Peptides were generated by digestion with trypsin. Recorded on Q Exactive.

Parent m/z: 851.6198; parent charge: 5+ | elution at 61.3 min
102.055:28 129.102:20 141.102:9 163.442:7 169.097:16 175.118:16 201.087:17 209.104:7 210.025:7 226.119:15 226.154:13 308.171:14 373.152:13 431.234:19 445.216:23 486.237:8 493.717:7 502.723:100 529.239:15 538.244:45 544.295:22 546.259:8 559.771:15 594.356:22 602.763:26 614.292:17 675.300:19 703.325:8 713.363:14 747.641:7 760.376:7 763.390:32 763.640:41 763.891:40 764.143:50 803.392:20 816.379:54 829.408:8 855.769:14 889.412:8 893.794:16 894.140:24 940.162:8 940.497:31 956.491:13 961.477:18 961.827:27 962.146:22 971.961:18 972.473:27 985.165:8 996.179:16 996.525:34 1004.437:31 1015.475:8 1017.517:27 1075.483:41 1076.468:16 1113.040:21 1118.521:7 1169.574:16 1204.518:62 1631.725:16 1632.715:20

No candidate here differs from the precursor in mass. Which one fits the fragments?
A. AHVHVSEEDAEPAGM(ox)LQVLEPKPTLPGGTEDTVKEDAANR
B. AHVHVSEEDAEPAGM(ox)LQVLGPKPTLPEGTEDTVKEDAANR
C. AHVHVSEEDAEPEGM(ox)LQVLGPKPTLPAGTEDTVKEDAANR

Choice B, AHVHVSEEDAEPAGM(ox)LQVLGPKPTLPEGTEDTVKEDAANR. Tally of matched b and y ions: 25 for A, 28 for B and 21 for C.

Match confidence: very high
Labelled peaks: b9(2+) 502.723 | b11 1204.518 | y15(2+) 816.379 | b10(2+) 538.244 | b10 1075.483 | b9 1004.437 | immonium E 102.055 | y29(3+) 1017.517 | b11(2+) 602.763 | b8(2+) 445.216 | b5 544.295 | y21(2+) 1113.040 | y7 803.392 | y15 iso1 1632.715 | y4 431.234 | y6 675.300 | y27(3+) 961.477 | y18(2+) 971.961 | AE internal 201.087 | PAGM(ox)LQ internal 614.292 | y15 1631.725 | y1 175.118 | PA internal 169.097 | y5-NH3 529.239 | y10(2+) 559.771 | PAG internal 226.119 | b3 308.171 | y24(3+) 855.769 | PAGM(ox) internal 373.152 | PK internal 226.154 | PA-CO internal 141.102 | PAGM(ox)L internal 486.237 | b8 889.412 | y5 546.259 | y13(2+) 703.325 | b19(2+) 1015.475 | y28(3+) 985.165 | b7 760.376 | b9-H2O(2+) 493.717 | b2 209.104